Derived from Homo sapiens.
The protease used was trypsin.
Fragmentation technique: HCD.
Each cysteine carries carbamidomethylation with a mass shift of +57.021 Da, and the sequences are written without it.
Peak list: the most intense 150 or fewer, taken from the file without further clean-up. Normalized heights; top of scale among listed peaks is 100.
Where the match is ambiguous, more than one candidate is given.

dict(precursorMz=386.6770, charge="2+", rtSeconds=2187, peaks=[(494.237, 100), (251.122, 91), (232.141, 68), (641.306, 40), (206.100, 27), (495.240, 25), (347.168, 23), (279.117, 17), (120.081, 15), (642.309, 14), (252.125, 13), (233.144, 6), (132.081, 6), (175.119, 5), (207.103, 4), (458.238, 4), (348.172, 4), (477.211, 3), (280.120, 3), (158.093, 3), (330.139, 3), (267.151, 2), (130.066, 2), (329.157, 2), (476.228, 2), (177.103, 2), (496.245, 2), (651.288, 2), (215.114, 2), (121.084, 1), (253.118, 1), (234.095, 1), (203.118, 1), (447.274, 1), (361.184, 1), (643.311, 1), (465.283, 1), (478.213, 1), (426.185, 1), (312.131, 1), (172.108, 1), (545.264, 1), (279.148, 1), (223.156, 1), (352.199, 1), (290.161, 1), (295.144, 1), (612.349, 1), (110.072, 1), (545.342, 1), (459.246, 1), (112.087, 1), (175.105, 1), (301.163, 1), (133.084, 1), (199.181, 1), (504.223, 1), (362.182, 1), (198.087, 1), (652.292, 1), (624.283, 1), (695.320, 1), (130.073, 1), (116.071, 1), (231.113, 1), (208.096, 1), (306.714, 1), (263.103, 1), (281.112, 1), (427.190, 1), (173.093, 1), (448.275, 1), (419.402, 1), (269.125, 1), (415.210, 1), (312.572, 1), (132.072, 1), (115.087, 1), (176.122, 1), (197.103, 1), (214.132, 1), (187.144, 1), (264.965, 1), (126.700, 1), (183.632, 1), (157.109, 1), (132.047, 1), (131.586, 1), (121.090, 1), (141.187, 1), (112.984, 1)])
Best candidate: MFFN(deam)GR (0.99)
PTMs: deamidation on N4
Precursor error: +2.7 ppm
Matched intensity: 87%
Protein match: V-type proton ATPase 116 kDa subunit a 2 (ATP6V0A2, Q9Y487)
Protein positions: 446-451
Taxon: Homo sapiens
Order not shown by the fragments: none
Assigned peaks:
112.09,imm. R-NH3
120.08,imm. F
121.08,imm. F iso1
157.11,y1-H2O
158.09,y1-NH3
175.12,y1
176.12,y1 iso1
214.13,y2-H2O
215.11,y2-NH3
232.14,y2
233.14,y2 iso1
251.12,a2
252.13,a2 iso1
263.10,internal-FN(deam)
267.15,internal-FF-CO
279.12,b2
280.12,b2 iso1
295.14,internal-FF
329.16,y3-H2O
330.14,y3-NH3
347.17,y3
348.17,y3 iso1
426.19,b3
427.19,b3 iso1
476.23,y4-H2O
477.21,y4-NH3
478.21,y4-NH3 iso1
494.24,y4
495.24,y4 iso1
496.25,y4 iso2
624.28,y5-NH3
641.31,y5
642.31,y5 iso1
643.31,y5 iso2